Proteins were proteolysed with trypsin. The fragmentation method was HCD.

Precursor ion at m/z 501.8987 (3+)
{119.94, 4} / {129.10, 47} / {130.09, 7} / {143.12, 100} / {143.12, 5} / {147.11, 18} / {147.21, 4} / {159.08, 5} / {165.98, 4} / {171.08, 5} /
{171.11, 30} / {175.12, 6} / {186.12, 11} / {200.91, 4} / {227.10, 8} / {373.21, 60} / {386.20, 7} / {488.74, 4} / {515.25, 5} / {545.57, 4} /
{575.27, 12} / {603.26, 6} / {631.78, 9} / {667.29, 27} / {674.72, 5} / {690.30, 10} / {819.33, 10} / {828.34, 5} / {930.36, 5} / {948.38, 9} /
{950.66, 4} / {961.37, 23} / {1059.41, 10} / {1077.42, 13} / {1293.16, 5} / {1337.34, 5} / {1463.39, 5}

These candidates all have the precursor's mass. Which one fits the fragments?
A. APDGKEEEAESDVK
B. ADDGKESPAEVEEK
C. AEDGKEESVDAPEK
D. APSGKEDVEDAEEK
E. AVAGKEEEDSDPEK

Option: E; peptide: AVAGKEEEDSDPEK.

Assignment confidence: 0.99
Assigned peaks:
y1 147.11
y3 373.21
y5 575.27
y6 690.30
y7 819.33
y8 948.38
y9 1077.42
y10(2+) 603.26
y11(2+) 631.78
y12(2+) 667.29
b2 171.11
y1-18 129.10
y1-17 130.09
y8-18 930.36
y9-18 1059.41
a2 143.12
internal GK 186.12
internal PE 227.10
internal AGKE 386.20